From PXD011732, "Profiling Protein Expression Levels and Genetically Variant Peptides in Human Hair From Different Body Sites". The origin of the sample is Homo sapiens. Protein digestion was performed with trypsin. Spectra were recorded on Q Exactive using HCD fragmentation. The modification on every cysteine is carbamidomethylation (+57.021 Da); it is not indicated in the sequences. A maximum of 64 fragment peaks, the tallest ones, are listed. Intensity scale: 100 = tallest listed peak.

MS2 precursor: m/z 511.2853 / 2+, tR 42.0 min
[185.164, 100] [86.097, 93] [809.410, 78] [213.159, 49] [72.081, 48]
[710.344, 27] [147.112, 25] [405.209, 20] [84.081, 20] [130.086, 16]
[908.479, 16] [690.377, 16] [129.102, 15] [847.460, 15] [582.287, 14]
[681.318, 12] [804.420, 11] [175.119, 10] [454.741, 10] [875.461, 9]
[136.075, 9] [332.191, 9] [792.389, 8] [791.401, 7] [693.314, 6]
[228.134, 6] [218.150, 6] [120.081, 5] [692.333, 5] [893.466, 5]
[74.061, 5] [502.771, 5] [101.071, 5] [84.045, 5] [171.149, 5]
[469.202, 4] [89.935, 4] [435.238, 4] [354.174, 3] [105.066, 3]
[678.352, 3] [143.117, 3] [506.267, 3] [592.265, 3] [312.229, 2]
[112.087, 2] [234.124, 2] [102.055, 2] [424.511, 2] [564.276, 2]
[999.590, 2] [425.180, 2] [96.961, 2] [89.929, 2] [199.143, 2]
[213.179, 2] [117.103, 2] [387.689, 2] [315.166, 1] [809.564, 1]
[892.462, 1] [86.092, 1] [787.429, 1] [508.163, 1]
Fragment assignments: 147.112 [y1+] | 218.150 [y2+] | 332.191 [y3+] | 469.202 [y4+] | 582.287 [y5+] | 710.344 [y6+] | 809.410 [y7+] | 405.209 [y7++] | 908.479 [y8+] | 454.741 [y8++] | 213.159 [b2+] | 312.229 [b3+] | 690.377 [b6+] | 804.420 [b7+] | 875.461 [b8+] | 129.102 [y1-H2O+] | 130.086 [y1-NH3+] | 315.166 [y3-NH3+] | 564.276 [y5-H2O+] | 692.333 [y6-H2O+] | 693.314 [y6-NH3+] | 791.401 [y7-H2O+] | 792.389 [y7-NH3+] | 185.164 [a2+] | 847.460 [a8+] | 502.771 [parent-NH3++] | 171.149 [internal-VV-CO] | 199.143 [internal-VV] | 228.134 [internal-VQ] | 72.081 [V immonium] | 84.045 [Q-NH3 immonium] | 84.081 [K-NH3 immonium] | 86.097 [L/I immonium] | 101.071 [Q immonium]
Putative IDs: {"LVVQIDNAK, carrying a sodium ion in place of a proton (+21.982 Da) at an undetermined site": "fairly high"}
Measured neutral mass: 1020.556 Da